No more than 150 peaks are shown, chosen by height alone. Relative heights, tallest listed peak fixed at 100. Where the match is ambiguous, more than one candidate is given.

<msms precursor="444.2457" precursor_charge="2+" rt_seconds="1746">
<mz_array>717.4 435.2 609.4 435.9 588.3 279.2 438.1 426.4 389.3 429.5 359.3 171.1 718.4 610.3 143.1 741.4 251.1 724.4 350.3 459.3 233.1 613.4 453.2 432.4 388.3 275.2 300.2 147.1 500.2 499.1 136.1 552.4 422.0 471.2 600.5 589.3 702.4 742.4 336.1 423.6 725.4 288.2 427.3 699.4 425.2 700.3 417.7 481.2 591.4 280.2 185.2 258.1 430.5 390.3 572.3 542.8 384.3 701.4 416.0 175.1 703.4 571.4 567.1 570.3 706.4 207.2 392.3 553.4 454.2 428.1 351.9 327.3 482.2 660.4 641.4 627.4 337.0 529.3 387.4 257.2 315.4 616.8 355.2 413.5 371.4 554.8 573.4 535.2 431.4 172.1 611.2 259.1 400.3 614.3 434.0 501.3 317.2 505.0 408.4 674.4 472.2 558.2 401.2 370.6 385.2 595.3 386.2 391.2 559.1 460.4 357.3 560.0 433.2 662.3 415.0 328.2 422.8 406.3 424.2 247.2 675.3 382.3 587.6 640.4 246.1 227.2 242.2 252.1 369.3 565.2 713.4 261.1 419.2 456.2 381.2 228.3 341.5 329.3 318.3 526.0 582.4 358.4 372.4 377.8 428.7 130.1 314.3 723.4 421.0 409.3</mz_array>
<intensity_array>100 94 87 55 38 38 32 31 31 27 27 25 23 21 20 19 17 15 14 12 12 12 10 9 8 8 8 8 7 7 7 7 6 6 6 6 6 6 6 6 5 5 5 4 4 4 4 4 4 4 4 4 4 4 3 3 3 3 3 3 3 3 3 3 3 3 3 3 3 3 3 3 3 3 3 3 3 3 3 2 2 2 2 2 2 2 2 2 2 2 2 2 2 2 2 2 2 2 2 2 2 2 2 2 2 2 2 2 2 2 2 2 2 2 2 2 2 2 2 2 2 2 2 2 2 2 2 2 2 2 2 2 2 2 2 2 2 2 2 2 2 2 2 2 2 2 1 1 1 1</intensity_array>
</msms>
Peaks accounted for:
- a2+, 143.1
- y1+, 147.1
- b2+, 171.1
- y2-H2O+, 257.2
- y2-NH3+, 258.1
- y2+, 275.2
- b3+, 300.2
- y6-H2O++, 350.3
- y6++, 359.3
- y3+, 388.3
- precursor-H2O++, 435.2
- y4+, 459.3
- y4+ iso1, 460.4
- b5+, 500.2
- b5+ iso1, 501.3
- y5+, 588.3
- y5+ iso1, 589.3
- b6+, 613.4
- b6+ iso1, 614.3
- y6-H2O+, 699.4
- y6+, 717.4
- y6+ iso1, 718.4
- b7-NH3+, 724.4
- b7-NH3+ iso1, 725.4
- b7+, 741.4
- b7+ iso1, 742.4
Peptide matches:
#1 GLEEALQK, firm
PTMs: none; Chemical formula: C38H66N10O14; Calculated monoisotopic mass: 886.4760 Da; Intensity explained: 42%; Cleavages seen: 6 of 7; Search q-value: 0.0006; Protein match: Keratin, type II cuticular Hb2 (KRT82, Q9NSB4); Protein positions: 384-391; Protein's organism: Homo sapiens; Precursor neutral mass: 886.477 Da; Cleavage: one end was not made by the enzyme; Stretches of unproven order: G1-L2

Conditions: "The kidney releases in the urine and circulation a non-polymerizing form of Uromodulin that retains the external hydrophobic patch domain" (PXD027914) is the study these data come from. Derived from Homo sapiens. Recorded for this sample: method: Orbitrap Fusion Lumos, trypsin digest, CID. Proteins were cut into peptides with trypsin. Spectra were acquired by CID fragmentation. Fragments were measured at unit resolution, so match them within 0.5 m/z.